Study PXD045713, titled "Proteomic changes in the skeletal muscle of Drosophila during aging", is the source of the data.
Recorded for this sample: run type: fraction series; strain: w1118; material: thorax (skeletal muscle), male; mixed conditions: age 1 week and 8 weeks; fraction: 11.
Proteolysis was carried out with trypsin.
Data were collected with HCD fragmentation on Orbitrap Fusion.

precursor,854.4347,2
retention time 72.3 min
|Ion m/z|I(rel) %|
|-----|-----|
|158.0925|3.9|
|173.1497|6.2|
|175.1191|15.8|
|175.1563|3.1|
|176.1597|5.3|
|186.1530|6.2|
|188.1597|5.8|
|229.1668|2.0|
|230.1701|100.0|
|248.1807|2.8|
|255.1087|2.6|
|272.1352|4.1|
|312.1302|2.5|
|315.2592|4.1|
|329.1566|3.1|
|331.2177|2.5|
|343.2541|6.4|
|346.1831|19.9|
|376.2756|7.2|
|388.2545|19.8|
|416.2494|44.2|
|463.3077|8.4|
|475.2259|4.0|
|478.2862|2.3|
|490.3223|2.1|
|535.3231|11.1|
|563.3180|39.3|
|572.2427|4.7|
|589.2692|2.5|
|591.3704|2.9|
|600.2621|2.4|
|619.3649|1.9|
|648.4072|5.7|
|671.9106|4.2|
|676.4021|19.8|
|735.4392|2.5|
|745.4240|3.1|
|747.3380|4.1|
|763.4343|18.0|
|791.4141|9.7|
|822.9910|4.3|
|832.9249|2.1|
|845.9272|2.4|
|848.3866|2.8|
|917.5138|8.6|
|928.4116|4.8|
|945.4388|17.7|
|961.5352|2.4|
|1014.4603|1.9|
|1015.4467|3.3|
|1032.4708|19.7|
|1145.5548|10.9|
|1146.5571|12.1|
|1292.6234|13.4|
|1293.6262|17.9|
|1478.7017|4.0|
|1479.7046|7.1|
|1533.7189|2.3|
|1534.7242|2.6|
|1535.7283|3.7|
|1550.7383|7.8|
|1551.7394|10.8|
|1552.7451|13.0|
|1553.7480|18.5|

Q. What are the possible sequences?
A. [TMT6plex]-WFISPTGTNEGNR, very high

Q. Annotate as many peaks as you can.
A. 230.1701 [tag ion] | 416.2494 [b1] | 563.3180 [b2] | 346.1831 [y3] | 676.4021 [b3] | 388.2545 [a1] | 1032.4708 [y10] | 763.4343 [b4] | 1293.6262 [y12 13C] | 945.4388 [y9] | 175.1191 [y1] | 1292.6234 [y12] | 1146.5571 [y11 13C] | 535.3231 [a2] | 1145.5548 [y11] | 648.4072 [a3] | 928.4116 [y9-17] | 572.2427 [y5-17] | 272.1352 [y2-17] | 747.3380 [y7] | 475.2259 [y4] | 158.0925 [y1-17] | 1015.4467 [y10-17] | 329.1566 [y3-17] | 745.4240 [b4-18] | 848.3866 [y8] | 589.2692 [y5] | 735.4392 [a4] | 961.5352 [b6] | 845.9272 [precursor-17^2] | 600.2621 [int(PTGTNE)] | 1014.4603 [y10-18]

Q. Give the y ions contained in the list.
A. y1, y3, y4, y5, y7, y8, y9, y10, y11 and y12.

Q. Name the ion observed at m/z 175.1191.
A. m/z 175.1191 is assigned as y1, that is, the last residue (R), charge 1+.